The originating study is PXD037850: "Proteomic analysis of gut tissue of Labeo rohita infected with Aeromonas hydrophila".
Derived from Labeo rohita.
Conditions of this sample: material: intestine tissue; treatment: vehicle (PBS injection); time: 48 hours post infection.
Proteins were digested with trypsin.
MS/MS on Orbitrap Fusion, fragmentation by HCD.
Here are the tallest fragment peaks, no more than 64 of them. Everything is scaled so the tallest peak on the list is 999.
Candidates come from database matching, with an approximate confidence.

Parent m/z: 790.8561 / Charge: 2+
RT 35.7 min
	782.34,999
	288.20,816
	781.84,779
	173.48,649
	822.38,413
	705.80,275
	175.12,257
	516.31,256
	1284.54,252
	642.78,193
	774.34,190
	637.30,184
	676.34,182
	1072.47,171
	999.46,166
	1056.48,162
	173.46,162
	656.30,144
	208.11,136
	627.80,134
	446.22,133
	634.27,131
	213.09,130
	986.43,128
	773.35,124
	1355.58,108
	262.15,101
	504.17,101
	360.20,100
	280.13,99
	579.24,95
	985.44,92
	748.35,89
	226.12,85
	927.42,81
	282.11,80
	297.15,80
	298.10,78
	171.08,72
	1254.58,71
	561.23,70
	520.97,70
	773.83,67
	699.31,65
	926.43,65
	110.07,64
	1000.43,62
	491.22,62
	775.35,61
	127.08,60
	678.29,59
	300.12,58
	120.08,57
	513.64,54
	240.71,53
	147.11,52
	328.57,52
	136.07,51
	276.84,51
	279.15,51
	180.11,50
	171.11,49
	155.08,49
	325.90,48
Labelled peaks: 782.34 -> p-NH3++ | 781.84 -> p-H2O++ | 822.38 -> y8+ | 175.12 -> y1+ | 1284.54 -> y12+ | 642.78 -> y12++ | 637.30 -> y6+ | 1072.47 -> y10+ | 208.11 -> b2-H2O+ | 634.27 -> y12-NH3++ | 213.09 -> int. PD | 1355.58 -> y13+ | 360.20 -> y3+ | 280.13 -> b3-NH3+ | 985.44 -> y9+ | 226.12 -> b2+ | 282.11 -> int. PDS-H2O | 297.15 -> b3+ | 491.22 -> b5-H2O+ | 678.29 -> y13++ | 300.12 -> int. PDS | 136.07 -> immonium Y | 279.15 -> b3-H2O+
Proposed peptides:
- QPAPDSYGQGGYGQR - 99%
Elemental formula: C67H97N21O24
Theoretical neutral mass: 1579.7015 Da
Backbone bonds with an ion: 8 of 14
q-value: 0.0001
Order not shown by the fragments: Q1-P2, P4-D5, G8-Q9, G10-Y12, G13-Q14